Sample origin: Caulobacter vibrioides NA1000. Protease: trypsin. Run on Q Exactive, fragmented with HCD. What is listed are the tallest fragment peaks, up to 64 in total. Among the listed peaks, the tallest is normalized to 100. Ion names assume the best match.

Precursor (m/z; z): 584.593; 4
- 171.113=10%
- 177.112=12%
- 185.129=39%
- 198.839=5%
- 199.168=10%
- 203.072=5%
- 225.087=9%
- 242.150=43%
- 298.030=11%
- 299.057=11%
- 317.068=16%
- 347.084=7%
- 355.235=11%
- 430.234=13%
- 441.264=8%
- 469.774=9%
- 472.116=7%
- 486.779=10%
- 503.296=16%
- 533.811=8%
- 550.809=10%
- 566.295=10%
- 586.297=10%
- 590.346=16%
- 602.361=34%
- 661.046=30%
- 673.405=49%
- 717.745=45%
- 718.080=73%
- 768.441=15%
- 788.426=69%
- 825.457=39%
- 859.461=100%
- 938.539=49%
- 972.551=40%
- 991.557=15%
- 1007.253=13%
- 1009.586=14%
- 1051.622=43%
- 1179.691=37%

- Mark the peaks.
  503.30 = y4; 602.36 = y5 +V; 673.41 = y6 +A; 788.43 = y7 +D; 859.46 = y8 +A; 430.23 = y8++; 972.55 = y9 +I; 486.78 = y9++; 550.81 = y10++ +Q; 661.05 = y18+++; 717.75 = y20+++ +GI; 185.13 = b2 +AI; 242.15 = b3 +G; 355.24 = b4 +I; 1009.59 = b10; 171.11 = internal-IG; 718.08 = y20+++ iso1

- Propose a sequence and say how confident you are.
  AIGIAANRLELLQIADAVAREK [0.99]

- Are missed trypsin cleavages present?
  2 (after R8 and R20).